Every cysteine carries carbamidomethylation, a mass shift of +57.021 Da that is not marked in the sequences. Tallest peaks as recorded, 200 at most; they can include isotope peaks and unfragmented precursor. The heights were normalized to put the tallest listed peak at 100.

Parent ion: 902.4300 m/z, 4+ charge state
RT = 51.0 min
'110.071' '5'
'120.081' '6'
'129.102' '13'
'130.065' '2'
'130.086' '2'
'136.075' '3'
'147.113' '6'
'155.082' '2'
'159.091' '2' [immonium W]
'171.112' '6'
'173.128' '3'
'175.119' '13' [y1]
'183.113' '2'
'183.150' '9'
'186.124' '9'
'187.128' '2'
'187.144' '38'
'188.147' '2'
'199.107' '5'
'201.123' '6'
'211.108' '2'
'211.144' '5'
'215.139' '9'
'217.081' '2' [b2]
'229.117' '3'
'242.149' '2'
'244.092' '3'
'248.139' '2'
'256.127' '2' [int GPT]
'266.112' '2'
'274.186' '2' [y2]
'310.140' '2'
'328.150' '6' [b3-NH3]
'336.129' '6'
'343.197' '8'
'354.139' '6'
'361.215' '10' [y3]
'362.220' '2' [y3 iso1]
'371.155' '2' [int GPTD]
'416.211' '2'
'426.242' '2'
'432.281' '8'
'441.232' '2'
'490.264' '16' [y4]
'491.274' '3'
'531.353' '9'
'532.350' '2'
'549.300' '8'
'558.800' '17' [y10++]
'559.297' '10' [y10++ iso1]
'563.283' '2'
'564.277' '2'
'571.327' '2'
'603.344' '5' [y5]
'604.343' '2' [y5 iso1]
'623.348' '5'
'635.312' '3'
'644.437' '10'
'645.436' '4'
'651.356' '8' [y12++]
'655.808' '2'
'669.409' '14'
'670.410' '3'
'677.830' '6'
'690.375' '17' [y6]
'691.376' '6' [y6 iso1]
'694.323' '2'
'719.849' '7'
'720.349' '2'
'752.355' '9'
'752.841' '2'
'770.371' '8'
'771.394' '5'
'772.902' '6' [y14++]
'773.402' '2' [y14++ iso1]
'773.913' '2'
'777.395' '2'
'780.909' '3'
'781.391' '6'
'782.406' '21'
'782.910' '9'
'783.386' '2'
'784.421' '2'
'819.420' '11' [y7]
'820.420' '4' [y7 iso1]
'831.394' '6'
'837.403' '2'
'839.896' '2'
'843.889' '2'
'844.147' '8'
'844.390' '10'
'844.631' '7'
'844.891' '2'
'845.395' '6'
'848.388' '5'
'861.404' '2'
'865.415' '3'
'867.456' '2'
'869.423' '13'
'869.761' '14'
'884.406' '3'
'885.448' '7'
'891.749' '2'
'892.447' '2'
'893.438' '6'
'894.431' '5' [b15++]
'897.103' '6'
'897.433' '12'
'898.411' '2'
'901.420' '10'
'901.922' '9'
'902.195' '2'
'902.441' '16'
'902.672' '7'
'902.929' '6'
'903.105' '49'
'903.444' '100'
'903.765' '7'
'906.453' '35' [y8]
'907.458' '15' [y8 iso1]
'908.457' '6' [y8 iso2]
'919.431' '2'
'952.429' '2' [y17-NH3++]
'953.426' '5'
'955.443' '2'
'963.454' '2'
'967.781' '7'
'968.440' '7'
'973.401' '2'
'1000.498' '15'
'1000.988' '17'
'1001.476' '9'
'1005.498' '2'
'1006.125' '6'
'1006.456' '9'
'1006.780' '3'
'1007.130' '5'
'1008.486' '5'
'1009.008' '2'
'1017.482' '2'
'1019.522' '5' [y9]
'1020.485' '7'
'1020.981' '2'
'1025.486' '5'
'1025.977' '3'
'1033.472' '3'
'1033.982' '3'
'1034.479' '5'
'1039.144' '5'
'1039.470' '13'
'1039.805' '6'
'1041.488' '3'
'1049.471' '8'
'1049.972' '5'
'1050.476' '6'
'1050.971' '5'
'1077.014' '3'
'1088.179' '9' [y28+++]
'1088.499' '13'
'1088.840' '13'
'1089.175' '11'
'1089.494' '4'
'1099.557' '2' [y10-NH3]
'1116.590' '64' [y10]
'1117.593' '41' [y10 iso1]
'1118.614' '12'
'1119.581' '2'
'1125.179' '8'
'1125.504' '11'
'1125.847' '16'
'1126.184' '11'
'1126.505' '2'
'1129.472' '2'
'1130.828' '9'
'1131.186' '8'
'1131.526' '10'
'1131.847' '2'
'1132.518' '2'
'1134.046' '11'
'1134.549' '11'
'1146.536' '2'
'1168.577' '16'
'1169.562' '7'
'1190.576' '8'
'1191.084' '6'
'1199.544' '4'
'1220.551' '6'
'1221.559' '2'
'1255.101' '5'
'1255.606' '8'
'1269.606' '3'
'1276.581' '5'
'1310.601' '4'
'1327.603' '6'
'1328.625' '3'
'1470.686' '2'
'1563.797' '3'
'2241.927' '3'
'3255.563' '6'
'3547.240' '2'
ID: ESKCVVRVEECRGPTDCGWGKPISESLESVR (prob. 0.90)
Calculated monoisotopic mass: 3605.7025 Da | Error: -3.2 ppm | Matched intensity: 23% | Bonds covered: 15 of 30 | Taxon: Homo sapiens | Measured neutral mass: 3605.691 Da | Order not fixed by the main ion series: E1-S2, C4-T15, D16-C17, G18-W19, G20-K21

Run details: The sample was prepared from Homo sapiens. The technique used to fragment the peptides was HCD.